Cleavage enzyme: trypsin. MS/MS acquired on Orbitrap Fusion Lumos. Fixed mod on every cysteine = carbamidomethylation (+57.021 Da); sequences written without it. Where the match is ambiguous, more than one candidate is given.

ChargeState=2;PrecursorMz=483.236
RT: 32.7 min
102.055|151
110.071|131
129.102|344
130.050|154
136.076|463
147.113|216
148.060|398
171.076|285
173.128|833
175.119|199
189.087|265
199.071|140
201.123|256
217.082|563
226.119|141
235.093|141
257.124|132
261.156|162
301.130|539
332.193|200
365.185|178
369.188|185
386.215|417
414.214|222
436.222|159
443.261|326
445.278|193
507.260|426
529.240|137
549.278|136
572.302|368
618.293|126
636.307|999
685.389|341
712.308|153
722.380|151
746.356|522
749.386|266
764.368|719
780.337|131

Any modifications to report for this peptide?
The answer is yes: oxidation on M7.

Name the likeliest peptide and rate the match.
TDLEAAM[Oxidation]AK (prob. 0.99)

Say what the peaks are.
{"y6": 636.307, "b2": 217.082, "y5": 507.260, "y6-CH4SO": 572.302, "y1-H2O": 129.102, "y7-CH4SO": 685.389, "y5-CH4SO": 443.261, "y7": 749.386, "a2": 189.087, "y2-NH3": 201.123, "y1": 147.113, "y3": 365.185, "y4": 436.222, "imm E": 102.055, "b2-H2O": 199.071, "y6-H2O": 618.293}

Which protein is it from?
c-Myc-binding protein (g.16674, A0A1B6GYV9, Cuerna arida), residues 67 to 75.